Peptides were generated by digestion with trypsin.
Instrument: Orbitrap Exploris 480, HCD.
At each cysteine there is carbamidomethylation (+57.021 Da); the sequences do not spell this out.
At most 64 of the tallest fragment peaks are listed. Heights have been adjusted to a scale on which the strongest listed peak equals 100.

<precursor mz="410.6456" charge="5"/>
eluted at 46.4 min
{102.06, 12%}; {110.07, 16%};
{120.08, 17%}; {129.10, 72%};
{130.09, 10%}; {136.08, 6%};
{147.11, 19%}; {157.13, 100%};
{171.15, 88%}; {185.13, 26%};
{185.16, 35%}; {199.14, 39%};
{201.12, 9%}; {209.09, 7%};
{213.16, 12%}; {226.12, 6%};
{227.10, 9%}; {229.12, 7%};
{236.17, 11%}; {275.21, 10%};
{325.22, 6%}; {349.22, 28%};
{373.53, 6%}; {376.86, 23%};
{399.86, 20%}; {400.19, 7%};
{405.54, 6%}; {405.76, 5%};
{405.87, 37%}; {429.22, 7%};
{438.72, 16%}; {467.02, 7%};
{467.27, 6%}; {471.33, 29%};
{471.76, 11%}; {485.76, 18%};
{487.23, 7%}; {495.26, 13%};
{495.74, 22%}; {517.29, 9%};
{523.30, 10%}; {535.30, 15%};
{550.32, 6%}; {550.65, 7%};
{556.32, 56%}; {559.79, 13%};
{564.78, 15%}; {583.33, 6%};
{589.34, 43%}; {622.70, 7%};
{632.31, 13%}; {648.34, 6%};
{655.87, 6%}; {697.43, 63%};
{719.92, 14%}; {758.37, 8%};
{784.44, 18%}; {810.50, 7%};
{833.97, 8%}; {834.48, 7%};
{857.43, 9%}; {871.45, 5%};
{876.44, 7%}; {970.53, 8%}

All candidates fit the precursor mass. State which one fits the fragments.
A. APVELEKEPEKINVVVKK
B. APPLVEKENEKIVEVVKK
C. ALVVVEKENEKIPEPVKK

Option C: ALVVVEKENEKIPEPVKK.

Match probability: 0.99
Marked peaks: 147.11 (y1) | 275.21 (y2) | 471.33 (y4) | 236.17 (y4^2) | 697.43 (y6) | 349.22 (y6^2) | 810.50 (y7) | 405.76 (y7^2) | 655.87 (y11^2) | 719.92 (y12^2) | 784.44 (y13^2) | 523.30 (y13^3) | 833.97 (y14^2) | 556.32 (y14^3) | 589.34 (y15^3) | 185.13 (b2) | 129.10 (y1-H2O) | 130.09 (y1-NH3) | 157.13 (a2) | 171.15 (internal VV-CO) | 185.16 (internal LV-CO) | 199.14 (internal VV) | 201.12 (internal VE-CO) | 209.09 (internal PE-H2O) | 213.16 (internal LV) | 227.10 (internal PE) | 229.12 (internal VE) | 325.22 (internal PVK) | 102.06 (E immonium)